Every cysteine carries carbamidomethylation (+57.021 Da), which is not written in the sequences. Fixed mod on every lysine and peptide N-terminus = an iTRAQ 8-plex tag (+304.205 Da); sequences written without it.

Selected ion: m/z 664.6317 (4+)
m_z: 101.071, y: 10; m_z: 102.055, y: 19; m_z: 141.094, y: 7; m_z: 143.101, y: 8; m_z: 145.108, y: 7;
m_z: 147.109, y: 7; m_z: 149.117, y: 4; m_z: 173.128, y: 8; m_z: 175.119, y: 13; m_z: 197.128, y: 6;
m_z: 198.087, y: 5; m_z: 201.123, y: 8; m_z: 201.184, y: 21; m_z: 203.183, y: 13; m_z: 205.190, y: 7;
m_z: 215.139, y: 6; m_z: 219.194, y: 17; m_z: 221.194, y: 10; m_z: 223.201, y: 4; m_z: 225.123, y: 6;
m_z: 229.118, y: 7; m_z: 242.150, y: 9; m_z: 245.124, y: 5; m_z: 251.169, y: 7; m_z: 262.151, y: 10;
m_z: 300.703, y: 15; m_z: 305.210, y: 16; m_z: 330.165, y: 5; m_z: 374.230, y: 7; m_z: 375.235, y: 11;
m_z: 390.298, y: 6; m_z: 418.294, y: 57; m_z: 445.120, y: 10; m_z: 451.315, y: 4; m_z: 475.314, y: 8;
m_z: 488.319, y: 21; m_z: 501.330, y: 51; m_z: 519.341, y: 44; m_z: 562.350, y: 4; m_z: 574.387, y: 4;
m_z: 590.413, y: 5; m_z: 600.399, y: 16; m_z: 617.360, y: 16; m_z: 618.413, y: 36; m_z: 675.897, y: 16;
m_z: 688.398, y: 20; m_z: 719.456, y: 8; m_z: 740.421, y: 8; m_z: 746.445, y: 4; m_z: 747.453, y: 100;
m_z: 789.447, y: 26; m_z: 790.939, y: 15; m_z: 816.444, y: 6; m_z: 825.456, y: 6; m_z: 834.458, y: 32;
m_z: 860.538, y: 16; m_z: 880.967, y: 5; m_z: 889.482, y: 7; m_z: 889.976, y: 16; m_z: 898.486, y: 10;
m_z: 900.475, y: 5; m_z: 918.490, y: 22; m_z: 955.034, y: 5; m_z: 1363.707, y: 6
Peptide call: ITVELQSTEKETAELLSR
Match probability: 0.99
Competing matches: none
PTMs: only the fixed ones
Molecular formula: C101[13C]14H199N29[15N]2O39
Theoretical neutral mass: 2654.4952 Da
Precursor mass error: +0.9 ppm
Backbone bonds with an ion: 17 of 17
What each peak is: {"747.45": "b4", "418.29": "b1", "501.33": "b2-H2O", "519.34": "b2", "618.41": "b3", "834.46": "y12²⁺", "789.45": "y7", "918.49": "y8", "488.32": "y4", "688.40": "y6", "102.06": "imm. E", "889.98": "y13-NH3²⁺", "860.54": "b5", "600.40": "b3-H2O", "675.90": "y9²⁺", "305.21": "whole tag", "617.36": "y5", "790.94": "y11²⁺", "175.12": "y1", "375.24": "y3", "262.15": "y2", "101.07": "imm. Q", "898.49": "y13²⁺", "242.15": "LQ internal", "173.13": "TV-CO internal", "740.42": "y10²⁺", "201.12": "TV internal", "719.46": "a4", "889.48": "y13-H2O²⁺", "229.12": "VE internal", "825.46": "y12-H2O²⁺", "390.30": "a1", "900.48": "y8-H2O", "330.17": "TVE internal", "590.41": "a3", "955.03": "y14²⁺", "245.12": "y2-NH3", "562.35": "EK internal"}

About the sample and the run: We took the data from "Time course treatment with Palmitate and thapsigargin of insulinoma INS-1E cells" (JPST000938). Source organism: Rattus rattus. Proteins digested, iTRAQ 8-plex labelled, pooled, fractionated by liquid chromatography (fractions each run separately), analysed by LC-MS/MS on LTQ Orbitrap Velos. Sample details: material: INS-1E insulinoma cells; strain: INS-1E. For digestion, trypsin was used. Acquisition: HCD on LTQ Orbitrap Velos.